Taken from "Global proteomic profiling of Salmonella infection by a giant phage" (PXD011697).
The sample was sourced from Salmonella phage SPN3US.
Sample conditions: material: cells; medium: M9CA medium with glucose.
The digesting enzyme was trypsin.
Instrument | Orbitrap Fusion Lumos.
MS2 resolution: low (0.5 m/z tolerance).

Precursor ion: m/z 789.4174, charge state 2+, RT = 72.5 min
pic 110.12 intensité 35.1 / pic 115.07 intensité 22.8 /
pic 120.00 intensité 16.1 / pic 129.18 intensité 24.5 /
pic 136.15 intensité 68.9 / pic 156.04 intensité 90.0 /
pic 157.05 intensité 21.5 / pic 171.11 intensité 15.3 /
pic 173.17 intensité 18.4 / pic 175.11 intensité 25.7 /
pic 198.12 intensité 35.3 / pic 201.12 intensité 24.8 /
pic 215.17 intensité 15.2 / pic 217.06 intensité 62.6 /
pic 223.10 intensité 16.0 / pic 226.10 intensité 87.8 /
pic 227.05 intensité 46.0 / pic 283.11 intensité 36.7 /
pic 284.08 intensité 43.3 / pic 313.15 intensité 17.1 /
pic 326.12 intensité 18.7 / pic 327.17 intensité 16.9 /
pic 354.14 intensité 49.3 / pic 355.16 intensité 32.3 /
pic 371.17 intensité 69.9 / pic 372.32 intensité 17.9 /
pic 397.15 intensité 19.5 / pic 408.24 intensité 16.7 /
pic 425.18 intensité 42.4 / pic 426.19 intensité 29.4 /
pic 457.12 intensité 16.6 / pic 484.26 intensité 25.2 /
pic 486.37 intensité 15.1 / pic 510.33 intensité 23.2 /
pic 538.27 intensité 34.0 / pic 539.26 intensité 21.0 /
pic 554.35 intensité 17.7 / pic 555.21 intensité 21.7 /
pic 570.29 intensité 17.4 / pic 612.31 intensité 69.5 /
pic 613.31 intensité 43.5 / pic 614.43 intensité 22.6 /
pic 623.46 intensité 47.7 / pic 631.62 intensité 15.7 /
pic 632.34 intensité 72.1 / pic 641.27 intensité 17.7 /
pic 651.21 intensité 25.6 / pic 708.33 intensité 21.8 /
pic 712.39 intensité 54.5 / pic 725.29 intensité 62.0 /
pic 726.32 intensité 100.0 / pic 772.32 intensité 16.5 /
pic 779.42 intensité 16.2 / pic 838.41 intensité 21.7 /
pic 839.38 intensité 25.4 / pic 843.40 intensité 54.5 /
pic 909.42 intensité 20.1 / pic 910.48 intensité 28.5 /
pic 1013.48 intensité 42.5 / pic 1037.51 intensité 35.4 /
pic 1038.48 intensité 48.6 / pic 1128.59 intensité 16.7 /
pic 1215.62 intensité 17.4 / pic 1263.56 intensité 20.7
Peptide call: TDVPQGAAILGAISGAH, 99%
Monoisotopic mass: 1576.8209 Da
Explained intensity: 33%
Measured neutral mass: 1576.820 Da
Peptide ends: one end was not made by the enzyme
Stretches of unproven order: T1-D2, P4-Q5, G6-A7, G15-A16
Identified fragments: 156.04 y1, 284.08 y3, 371.17 y4, 484.26 y5, 555.21 y6, 612.31 y7, 725.29 y8, 838.41 y9, 909.42 y10, 1037.51 y12, 632.34 y14 2+, 217.06 b2, 651.21 b7-H2O, 570.29 a6, 641.27 a7, 110.12 immonium H, 372.32 y4 iso1